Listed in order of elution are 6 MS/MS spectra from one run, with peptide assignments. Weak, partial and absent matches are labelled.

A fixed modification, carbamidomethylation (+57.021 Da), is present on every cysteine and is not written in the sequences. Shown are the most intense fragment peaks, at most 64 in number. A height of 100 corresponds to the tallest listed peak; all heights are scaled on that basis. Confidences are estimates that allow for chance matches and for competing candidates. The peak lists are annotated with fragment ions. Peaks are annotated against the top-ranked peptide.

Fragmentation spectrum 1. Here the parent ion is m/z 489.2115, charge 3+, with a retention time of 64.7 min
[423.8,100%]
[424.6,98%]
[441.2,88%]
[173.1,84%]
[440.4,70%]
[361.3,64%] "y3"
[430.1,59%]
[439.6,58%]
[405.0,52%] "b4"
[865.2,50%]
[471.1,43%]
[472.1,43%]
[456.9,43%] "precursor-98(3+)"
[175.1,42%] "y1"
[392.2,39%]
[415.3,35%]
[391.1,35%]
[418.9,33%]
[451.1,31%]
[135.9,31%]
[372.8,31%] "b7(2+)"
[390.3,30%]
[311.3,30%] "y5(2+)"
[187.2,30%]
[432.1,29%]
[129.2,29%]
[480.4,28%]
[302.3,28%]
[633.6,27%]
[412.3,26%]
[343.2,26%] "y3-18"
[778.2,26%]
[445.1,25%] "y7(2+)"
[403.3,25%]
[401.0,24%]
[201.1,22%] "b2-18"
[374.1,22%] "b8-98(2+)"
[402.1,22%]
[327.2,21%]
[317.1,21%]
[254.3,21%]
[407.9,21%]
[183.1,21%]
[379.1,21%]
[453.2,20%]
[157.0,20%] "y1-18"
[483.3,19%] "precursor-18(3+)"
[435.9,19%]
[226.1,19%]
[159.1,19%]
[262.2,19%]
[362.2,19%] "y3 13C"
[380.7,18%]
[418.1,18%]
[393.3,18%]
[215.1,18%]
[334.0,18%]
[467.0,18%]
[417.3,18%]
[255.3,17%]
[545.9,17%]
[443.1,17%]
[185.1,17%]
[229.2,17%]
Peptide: MSVSTAS(+79.97)TEMSVR
Posterior probability: 30%
Not ruled out: MSVSTAST(+79.97)EMSVR (prob. 20%); MS(+79.97)VSTASTEMSVR (prob. 20%); MSVSTASTEMS(+79.97)VR (prob. 10%)

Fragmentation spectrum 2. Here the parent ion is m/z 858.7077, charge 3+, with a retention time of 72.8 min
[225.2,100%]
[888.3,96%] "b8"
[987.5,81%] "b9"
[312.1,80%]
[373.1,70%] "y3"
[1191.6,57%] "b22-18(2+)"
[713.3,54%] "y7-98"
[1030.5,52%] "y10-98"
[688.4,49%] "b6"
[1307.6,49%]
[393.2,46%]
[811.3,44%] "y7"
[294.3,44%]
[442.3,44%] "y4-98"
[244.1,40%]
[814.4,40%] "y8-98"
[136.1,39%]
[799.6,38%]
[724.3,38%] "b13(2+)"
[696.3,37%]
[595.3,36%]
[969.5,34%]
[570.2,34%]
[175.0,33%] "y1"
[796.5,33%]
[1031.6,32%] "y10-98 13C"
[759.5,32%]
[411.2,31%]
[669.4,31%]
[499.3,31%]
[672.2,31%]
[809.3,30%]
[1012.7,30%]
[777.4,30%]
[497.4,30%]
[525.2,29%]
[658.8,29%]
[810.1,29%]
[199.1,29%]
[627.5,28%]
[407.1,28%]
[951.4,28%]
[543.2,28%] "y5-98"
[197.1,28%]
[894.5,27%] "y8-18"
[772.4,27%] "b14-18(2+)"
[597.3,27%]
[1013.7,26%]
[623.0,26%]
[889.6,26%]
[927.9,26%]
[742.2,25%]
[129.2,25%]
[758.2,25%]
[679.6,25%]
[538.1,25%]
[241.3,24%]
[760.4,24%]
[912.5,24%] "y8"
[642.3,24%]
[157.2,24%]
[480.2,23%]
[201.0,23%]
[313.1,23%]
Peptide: KNESNDAEVSENEDTTGLTS(+79.97)PTR
Posterior probability: 95%

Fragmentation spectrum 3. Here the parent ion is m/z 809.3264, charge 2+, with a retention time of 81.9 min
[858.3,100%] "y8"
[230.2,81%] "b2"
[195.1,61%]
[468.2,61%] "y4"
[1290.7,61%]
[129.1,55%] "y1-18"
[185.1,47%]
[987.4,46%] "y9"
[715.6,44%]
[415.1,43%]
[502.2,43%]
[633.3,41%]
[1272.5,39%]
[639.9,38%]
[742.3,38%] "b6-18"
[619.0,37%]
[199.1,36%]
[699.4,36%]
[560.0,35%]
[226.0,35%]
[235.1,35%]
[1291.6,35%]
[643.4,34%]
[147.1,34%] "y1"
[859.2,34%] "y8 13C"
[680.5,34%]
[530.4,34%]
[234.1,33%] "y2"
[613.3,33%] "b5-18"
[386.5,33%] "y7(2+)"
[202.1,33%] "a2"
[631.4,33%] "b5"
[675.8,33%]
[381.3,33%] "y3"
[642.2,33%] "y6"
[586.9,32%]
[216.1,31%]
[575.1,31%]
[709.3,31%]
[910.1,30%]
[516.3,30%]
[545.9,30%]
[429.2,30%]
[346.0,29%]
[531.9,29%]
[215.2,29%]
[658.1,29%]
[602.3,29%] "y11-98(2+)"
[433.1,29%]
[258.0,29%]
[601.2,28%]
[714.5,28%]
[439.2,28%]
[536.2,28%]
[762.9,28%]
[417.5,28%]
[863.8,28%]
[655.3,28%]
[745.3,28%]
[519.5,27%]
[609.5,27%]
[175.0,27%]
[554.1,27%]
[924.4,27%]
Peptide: TQSS(+79.97)FESESSSFSK
Posterior probability: 55%
Not ruled out: TQS(+79.97)SFESESSSFSK (prob. 45%)

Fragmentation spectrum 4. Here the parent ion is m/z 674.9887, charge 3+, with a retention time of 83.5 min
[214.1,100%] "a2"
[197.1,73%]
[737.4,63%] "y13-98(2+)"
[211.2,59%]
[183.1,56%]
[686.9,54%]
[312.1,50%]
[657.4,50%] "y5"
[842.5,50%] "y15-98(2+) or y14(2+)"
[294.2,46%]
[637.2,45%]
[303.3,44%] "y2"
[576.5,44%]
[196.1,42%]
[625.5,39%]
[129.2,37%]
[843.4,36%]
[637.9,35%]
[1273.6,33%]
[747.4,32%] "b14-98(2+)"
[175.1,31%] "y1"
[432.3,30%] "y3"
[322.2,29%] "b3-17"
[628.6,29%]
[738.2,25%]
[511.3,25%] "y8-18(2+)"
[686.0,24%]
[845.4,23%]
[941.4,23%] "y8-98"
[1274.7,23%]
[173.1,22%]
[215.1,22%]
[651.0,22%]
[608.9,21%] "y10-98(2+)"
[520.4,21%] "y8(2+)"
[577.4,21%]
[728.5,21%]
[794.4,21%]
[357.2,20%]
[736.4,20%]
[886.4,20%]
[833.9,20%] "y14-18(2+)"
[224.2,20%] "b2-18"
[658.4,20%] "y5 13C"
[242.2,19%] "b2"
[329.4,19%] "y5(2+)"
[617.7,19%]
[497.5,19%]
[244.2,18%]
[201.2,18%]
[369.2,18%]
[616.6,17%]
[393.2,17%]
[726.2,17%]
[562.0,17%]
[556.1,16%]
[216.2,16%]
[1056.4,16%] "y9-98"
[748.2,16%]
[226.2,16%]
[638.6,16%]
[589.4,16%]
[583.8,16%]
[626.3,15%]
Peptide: QLPLTVGCDSQS(+79.97)PKEQR
Posterior probability: 95%
Not ruled out: QLPLTVGCDS(+79.97)QSPKEQR (prob. 5%)

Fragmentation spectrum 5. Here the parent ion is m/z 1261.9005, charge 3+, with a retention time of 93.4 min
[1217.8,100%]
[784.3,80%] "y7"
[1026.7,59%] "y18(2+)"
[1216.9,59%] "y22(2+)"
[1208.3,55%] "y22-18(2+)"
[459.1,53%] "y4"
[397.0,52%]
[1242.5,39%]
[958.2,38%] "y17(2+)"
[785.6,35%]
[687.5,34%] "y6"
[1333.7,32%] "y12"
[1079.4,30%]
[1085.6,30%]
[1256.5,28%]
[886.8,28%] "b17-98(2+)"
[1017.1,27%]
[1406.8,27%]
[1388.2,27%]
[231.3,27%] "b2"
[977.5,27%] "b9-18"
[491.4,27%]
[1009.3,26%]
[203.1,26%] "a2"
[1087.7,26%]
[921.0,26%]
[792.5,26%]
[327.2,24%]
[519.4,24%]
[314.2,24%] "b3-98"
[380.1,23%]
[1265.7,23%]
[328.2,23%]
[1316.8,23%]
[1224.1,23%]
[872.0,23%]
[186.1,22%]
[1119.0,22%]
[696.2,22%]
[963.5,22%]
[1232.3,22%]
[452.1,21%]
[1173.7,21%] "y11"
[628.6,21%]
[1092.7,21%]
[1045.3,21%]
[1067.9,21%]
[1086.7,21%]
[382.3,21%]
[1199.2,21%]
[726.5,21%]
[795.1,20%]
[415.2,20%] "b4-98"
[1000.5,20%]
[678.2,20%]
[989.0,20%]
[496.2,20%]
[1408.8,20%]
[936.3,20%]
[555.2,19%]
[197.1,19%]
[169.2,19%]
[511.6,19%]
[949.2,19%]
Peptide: TET(+79.97)TPDNVGQDIPVNAHSVHEECSSNTPVEINGR
Posterior probability: 45%
Not ruled out: TETT(+79.97)PDNVGQDIPVNAHSVHEECSSNTPVEINGR (prob. 25%); T(+79.97)ETTPDNVGQDIPVNAHSVHEECSSNTPVEINGR (prob. 15%)

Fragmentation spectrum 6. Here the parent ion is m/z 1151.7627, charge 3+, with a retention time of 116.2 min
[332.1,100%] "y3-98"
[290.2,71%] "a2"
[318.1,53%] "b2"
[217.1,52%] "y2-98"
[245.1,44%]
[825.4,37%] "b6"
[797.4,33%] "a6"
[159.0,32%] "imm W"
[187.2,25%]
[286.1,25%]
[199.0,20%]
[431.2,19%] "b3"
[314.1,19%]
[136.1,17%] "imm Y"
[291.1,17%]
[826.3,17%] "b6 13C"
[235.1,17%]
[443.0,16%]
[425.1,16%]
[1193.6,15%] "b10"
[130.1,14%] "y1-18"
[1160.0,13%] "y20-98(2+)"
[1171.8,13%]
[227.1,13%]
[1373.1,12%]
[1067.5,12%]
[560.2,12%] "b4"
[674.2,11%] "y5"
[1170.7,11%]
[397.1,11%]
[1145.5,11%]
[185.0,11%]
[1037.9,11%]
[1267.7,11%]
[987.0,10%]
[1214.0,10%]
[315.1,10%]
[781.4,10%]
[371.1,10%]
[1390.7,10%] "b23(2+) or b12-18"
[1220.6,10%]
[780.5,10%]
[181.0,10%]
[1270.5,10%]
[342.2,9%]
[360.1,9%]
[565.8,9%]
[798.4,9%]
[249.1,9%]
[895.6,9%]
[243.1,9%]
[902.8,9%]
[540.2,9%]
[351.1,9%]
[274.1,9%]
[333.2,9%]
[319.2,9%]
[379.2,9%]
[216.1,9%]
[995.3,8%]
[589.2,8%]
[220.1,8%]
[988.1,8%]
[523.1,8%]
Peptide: MWLEQHPDGVTNEYQGPRS(+79.97)DDEDDEDS(+79.97)E
Posterior probability: 20%
Not ruled out: MWLEQHPDGVT(+79.97)NEY(+79.97)QGPRSDDEDDEDSE (prob. 20%); MWLEQHPDGVT(+79.97)NEYQGPRS(+79.97)DDEDDEDSE (prob. 15%); MWLEQHPDGVT(+79.97)NEYQGPRSDDEDDEDS(+79.97)E (prob. 10%)

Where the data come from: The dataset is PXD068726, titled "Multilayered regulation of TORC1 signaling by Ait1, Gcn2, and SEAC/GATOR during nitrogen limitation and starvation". The sample was obtained from Saccharomyces cerevisiae. Digestion protease: trypsin. What were the spectra measured on? Orbitrap Fusion Lumos. Fragment tolerance: 0.5 m/z.